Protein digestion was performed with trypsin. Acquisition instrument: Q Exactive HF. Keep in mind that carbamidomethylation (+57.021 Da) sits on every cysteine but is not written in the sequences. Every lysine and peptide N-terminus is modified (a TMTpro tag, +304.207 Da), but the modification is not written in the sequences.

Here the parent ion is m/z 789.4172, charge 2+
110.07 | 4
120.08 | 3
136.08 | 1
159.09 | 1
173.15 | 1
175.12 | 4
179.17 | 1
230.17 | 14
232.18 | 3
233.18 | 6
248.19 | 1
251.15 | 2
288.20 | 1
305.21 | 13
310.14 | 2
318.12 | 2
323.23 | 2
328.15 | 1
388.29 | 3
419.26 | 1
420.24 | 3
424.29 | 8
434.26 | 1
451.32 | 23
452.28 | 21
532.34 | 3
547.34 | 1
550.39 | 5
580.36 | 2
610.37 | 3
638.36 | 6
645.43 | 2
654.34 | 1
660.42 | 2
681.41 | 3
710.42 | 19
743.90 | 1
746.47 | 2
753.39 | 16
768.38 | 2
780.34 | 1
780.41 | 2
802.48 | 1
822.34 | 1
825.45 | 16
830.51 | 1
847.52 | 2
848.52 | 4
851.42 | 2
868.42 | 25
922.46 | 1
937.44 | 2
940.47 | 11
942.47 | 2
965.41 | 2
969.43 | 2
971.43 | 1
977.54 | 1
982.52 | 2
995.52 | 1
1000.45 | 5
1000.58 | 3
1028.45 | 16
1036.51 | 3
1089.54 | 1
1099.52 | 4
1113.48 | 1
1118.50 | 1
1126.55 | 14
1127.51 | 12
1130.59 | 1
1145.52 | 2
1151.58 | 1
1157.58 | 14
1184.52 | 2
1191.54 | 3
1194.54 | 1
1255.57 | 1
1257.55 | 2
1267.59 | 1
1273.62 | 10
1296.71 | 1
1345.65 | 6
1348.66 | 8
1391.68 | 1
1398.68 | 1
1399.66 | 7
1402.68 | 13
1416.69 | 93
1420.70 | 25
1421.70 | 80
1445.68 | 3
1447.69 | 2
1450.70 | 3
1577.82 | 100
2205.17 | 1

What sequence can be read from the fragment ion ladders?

Neutral precursor mass: 1576.820 Da, from m/z 789.4172 at charge 2+.

y-ion series, C-terminus onward, starting at 19.018 (water plus a proton):
y1 451.32: +432.30 = K(+304.21)
y2 550.39: +99.07 = V
y3 710.42: +160.03 = C(+57.02)
y4 825.45: +115.03 = D
y5 940.47: +115.02 = D
y6 1126.55: +186.08 = W
From the last y ion to the whole peptide (MH+): 451.28 = F with the terminal +304.21

b series, read from the N-terminus, beginning at a proton (1.007):
b1 452.28: +451.27 = F with the terminal +304.21
b2 638.36: +186.08 = W
b3 753.39: +115.03 = D
b4 868.42: +115.03 = D
b5 1028.45: +160.03 = C(+57.02)
b6 1127.51: +99.06 = V
The gap from the last b ion to the whole peptide (MH+, less water) is 432.31, which corresponds to K(+304.21)

It matches FWDDCVK, which is 1576.820 Da by calculation.

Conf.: confident, 99%
Fragment assignments: 451.32 [y1]; 550.39 [y2]; 710.42 [y3]; 825.45 [y4]; 940.47 [y5]; 1126.55 [y6]; 452.28 [b1]; 638.36 [b2]; 753.39 [b3]; 868.42 [b4]; 1028.45 [b5]; 1127.51 [b6]; 922.46 [y5-18]; 424.29 [a1]; 610.37 [a2]; 1000.45 [a5]; 1099.52 [a6]; 780.41 [precursor-18(2+)]; 1577.82 [precursor]; 120.08 [immonium F]; 159.09 [immonium W]; 305.21 [tag ion]